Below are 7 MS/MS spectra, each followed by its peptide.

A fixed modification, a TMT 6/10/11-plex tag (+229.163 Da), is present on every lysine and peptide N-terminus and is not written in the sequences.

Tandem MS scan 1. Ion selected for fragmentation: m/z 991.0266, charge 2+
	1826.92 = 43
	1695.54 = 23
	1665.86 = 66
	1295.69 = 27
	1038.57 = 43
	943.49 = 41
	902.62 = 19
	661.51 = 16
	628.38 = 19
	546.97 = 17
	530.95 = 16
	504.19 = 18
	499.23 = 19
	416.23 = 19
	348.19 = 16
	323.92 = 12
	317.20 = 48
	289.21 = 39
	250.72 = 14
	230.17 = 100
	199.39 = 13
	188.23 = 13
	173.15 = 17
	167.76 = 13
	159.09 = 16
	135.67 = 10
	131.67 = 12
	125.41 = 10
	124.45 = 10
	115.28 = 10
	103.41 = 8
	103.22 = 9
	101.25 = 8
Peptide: SPSWQQPNQAVLSPGR 90%
Assignments:
| m/z | ion |
|---|---|
| 416.23 | y4 |
| 628.38 | y6 |
| 1038.57 | y10 |
| 317.20 | b1 |
| 943.49 | b6 |
| 289.21 | a1 |
| 499.23 | internal PSWQ |
| 159.09 | imm. W |
| 230.17 | intact tag |

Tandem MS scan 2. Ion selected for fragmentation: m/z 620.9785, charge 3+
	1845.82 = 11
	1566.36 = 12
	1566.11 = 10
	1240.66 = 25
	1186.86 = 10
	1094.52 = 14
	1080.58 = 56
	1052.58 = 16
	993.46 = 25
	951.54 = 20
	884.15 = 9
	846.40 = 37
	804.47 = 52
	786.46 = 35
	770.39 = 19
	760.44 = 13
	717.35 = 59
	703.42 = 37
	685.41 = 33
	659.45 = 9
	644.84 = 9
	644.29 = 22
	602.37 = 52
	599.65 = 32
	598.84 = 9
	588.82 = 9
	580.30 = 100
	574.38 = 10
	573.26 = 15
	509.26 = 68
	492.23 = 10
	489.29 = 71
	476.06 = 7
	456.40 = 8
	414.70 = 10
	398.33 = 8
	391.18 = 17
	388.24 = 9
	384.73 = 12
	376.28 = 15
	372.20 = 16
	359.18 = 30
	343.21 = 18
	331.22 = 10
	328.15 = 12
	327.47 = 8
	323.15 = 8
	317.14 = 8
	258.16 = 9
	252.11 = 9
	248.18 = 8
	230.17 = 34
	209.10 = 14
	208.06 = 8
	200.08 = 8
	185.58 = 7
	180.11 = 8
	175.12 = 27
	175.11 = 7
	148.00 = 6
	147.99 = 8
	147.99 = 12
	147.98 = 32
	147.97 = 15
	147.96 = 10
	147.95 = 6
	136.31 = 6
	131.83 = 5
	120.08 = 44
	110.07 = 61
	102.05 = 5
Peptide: TGTITTFEHAHNM(+15.99)R 99%
Assignments:
| m/z | ion |
|---|---|
| 175.12 | y1 |
| 573.26 | y4 |
| 644.29 | y5 |
| 391.18 | y6++ |
| 331.22 | b1 |
| 388.24 | b2 |
| 489.29 | b3 |
| 602.37 | b4 |
| 703.42 | b5 |
| 804.47 | b6 |
| 951.54 | b7 |
| 1080.58 | b8 |
| 644.84 | b10++ |
| 770.39 | b12++ |
| 258.16 | y2-CH4SO |
| 372.20 | y3-CH4SO |
| 509.26 | y4-CH4SO |
| 580.30 | y5-CH4SO |
| 717.35 | y6-CH4SO |
| 359.18 | y6-CH4SO++ |
| 846.40 | y7-CH4SO |
| 993.46 | y8-CH4SO |
| 1094.52 | y9-CH4SO |
| 685.41 | b5-H2O |
| 786.46 | b6-H2O |
| 574.38 | a4 |
| 1052.58 | a8 |
| 599.65 | precursor-CH4SO+++ |
| 209.10 | internal HA |
| 252.11 | internal HN |
| 323.15 | internal AHN |
| 102.05 | imm. E |
| 110.07 | imm. H |
| 120.08 | imm. F |
| 230.17 | intact tag |

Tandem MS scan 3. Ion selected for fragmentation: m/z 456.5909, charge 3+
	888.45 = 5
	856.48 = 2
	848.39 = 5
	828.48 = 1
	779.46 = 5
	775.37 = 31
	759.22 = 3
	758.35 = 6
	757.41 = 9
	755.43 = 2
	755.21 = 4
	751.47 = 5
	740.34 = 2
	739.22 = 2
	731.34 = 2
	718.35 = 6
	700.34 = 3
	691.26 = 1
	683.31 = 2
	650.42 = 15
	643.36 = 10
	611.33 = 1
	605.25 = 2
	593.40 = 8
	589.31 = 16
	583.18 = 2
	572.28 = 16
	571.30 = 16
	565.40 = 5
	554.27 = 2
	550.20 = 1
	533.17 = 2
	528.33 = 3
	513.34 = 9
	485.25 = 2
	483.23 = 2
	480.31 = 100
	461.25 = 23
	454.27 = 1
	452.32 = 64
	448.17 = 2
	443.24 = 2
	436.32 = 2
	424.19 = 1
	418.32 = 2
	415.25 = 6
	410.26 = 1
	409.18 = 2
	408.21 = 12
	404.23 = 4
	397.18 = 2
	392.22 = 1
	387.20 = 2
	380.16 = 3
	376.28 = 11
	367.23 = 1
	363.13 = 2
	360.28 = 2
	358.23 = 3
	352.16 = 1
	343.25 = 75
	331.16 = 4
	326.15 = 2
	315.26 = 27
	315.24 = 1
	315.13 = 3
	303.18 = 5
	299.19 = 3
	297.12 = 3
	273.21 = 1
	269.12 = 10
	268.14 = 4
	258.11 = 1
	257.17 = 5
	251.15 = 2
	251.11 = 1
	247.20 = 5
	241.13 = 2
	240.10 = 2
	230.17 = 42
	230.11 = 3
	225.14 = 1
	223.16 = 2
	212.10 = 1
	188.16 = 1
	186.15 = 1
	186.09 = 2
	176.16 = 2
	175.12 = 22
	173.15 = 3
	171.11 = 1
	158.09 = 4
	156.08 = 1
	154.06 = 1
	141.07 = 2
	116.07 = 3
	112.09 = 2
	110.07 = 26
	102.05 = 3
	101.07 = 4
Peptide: LHLGEQGTQR 99%
Assignments:
| m/z | ion |
|---|---|
| 175.12 | y1 |
| 303.18 | y2 |
| 404.23 | y3 |
| 461.25 | y4 |
| 589.31 | y5 |
| 718.35 | y6 |
| 775.37 | y7 |
| 888.45 | y8 |
| 343.25 | b1 |
| 480.31 | b2 |
| 593.40 | b3 |
| 650.42 | b4 |
| 779.46 | b5 |
| 454.27 | b6++ |
| 158.09 | y1-NH3 |
| 387.20 | y3-NH3 |
| 443.24 | y4-H2O |
| 571.30 | y5-H2O |
| 572.28 | y5-NH3 |
| 700.34 | y6-H2O |
| 758.35 | y7-NH3 |
| 315.26 | a1 |
| 452.32 | a2 |
| 565.40 | a3 |
| 751.47 | a5 |
| 171.11 | internal LG |
| 186.09 | internal QG |
| 212.10 | internal TQ-H2O |
| 223.16 | internal HL-CO |
| 230.11 | internal TQ |
| 240.10 | internal EQ-H2O |
| 251.15 | internal HL |
| 258.11 | internal EQ |
| 297.12 | internal GEQ-H2O |
| 315.13 | internal GEQ |
| 101.07 | imm. Q |
| 102.05 | imm. E |
| 110.07 | imm. H |
| 112.09 | imm. R-NH3 |
| 230.17 | intact tag |

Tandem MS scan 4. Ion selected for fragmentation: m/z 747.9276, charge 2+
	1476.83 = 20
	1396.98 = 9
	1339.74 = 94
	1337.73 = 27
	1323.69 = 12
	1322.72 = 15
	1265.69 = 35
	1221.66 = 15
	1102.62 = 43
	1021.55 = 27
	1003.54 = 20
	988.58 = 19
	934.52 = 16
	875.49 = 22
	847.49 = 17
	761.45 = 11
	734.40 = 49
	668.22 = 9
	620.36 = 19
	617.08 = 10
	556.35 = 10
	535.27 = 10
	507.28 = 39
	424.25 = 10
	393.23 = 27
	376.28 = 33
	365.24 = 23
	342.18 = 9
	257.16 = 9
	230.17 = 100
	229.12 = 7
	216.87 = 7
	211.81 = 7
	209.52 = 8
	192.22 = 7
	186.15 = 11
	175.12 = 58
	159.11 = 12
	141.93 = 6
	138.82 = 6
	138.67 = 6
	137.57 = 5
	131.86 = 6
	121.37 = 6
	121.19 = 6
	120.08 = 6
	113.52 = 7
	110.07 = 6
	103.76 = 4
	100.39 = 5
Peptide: YNLNISSISVR 99%
Assignments:
| m/z | ion |
|---|---|
| 175.12 | y1 |
| 761.45 | y7 |
| 875.49 | y8 |
| 988.58 | y9 |
| 1102.62 | y10 |
| 393.23 | b1 |
| 507.28 | b2 |
| 620.36 | b3 |
| 734.40 | b4 |
| 847.49 | b5 |
| 934.52 | b6 |
| 1021.55 | b7 |
| 1221.66 | b9 |
| 257.16 | y2-NH3 |
| 1003.54 | b7-H2O |
| 365.24 | a1 |
| 342.18 | internal NLN |
| 230.17 | intact tag |

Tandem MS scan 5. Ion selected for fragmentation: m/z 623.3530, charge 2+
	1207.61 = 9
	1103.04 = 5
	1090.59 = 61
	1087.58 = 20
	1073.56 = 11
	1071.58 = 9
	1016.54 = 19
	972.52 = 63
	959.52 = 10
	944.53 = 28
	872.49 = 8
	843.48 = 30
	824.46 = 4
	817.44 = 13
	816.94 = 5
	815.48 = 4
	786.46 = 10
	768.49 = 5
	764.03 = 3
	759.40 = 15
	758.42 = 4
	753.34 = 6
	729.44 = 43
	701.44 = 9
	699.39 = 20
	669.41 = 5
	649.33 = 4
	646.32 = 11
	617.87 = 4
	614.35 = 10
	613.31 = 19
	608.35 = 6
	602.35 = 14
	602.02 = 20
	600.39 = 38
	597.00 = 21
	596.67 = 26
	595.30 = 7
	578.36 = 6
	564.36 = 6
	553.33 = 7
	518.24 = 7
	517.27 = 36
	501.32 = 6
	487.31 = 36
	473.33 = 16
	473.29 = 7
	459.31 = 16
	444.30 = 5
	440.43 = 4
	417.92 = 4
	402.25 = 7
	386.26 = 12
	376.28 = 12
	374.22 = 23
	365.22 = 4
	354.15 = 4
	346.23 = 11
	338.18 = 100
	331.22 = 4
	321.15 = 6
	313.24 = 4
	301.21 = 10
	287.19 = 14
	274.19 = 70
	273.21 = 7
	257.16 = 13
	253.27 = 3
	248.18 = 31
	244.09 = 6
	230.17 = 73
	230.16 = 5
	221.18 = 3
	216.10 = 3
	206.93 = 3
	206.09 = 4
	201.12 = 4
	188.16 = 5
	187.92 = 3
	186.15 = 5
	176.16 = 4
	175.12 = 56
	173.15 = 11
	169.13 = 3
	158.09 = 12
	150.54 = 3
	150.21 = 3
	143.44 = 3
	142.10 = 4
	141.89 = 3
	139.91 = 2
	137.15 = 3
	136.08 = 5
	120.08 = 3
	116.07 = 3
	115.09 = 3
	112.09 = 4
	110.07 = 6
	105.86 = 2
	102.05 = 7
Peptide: GSILEGGEVR 99%
Assignments:
| m/z | ion |
|---|---|
| 175.12 | y1 |
| 274.19 | y2 |
| 517.27 | y5 |
| 646.32 | y6 |
| 759.40 | y7 |
| 872.49 | y8 |
| 959.52 | y9 |
| 287.19 | b1 |
| 374.22 | b2 |
| 487.31 | b3 |
| 600.39 | b4 |
| 729.44 | b5 |
| 786.46 | b6 |
| 843.48 | b7 |
| 972.52 | b8 |
| 158.09 | y1-NH3 |
| 257.16 | y2-NH3 |
| 346.23 | a2 |
| 459.31 | a3 |
| 701.44 | a5 |
| 815.48 | a7 |
| 944.53 | a8 |
| 614.35 | precursor-H2O++ |
| 244.09 | internal EGG |
| 102.05 | imm. E |
| 112.09 | imm. R-NH3 |
| 230.17 | intact tag |

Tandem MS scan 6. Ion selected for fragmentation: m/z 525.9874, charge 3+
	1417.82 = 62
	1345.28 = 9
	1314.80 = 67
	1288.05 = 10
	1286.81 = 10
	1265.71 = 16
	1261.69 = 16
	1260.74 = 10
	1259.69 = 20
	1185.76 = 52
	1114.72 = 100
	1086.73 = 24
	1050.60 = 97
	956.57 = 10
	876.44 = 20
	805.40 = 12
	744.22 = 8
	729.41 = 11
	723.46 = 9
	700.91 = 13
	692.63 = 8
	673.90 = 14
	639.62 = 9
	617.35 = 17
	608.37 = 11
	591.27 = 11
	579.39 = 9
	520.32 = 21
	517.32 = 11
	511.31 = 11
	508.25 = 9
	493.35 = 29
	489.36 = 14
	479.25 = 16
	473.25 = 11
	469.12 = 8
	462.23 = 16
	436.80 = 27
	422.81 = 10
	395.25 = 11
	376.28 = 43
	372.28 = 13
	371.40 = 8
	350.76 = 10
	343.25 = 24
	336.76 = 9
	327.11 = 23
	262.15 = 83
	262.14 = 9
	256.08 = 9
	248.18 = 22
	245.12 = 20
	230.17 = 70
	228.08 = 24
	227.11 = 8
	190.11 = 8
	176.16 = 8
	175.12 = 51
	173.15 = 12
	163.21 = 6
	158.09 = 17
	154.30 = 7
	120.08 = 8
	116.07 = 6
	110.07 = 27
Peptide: LKATLEAESR 99%
Assignments:
| m/z | ion |
|---|---|
| 175.12 | y1 |
| 262.15 | y2 |
| 462.23 | y4 |
| 591.27 | y5 |
| 805.40 | y7 |
| 876.44 | y8 |
| 617.35 | y9++ |
| 343.25 | b1 |
| 350.76 | b2++ |
| 436.80 | b4++ |
| 493.35 | b5++ |
| 1114.72 | b6 |
| 1185.76 | b7 |
| 1314.80 | b8 |
| 158.09 | y1-NH3 |
| 245.12 | y2-NH3 |
| 1086.73 | a6 |
| 1286.81 | a8 |
| 230.17 | intact tag |

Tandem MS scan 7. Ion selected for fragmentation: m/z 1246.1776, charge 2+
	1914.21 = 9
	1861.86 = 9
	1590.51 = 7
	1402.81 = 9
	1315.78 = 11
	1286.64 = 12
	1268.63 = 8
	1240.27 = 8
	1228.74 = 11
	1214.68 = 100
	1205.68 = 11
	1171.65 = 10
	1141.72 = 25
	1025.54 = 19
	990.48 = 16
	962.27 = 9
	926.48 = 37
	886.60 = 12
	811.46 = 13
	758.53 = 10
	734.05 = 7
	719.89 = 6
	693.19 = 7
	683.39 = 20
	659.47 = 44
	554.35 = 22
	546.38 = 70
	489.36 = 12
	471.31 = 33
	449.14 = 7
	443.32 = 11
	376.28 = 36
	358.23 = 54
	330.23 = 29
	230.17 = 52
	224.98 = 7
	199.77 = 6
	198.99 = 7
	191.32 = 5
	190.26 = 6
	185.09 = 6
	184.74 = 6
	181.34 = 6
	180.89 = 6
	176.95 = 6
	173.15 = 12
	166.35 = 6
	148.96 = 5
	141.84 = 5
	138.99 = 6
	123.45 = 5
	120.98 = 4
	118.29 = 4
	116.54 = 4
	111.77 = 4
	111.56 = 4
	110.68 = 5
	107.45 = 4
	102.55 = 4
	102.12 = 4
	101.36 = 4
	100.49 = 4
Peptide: QLM(+15.99)EQDVSSSPSAQVIGLK 99%
Assignments:
| m/z | ion |
|---|---|
| 376.28 | y1 |
| 489.36 | y2 |
| 546.38 | y3 |
| 659.47 | y4 |
| 758.53 | y5 |
| 886.60 | y6 |
| 1141.72 | y9 |
| 1228.74 | y10 |
| 1315.78 | y11 |
| 1402.81 | y12 |
| 358.23 | b1 |
| 471.31 | b2 |
| 990.48 | b6 |
| 554.35 | b3-CH4SO |
| 683.39 | b4-CH4SO |
| 811.46 | b5-CH4SO |
| 926.48 | b6-CH4SO |
| 1025.54 | b7-CH4SO |
| 1286.64 | b10-CH4SO |
| 330.23 | a1 |
| 443.32 | a2 |
| 185.09 | internal SP |
| 230.17 | intact tag |

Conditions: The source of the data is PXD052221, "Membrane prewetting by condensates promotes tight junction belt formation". Sample organism: Canis lupus familiaris. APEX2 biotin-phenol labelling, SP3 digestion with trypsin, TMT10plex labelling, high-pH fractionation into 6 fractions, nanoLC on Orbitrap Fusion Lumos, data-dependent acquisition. Proteins were subjected to digestion with trypsin. Which instrument? Orbitrap Fusion Lumos.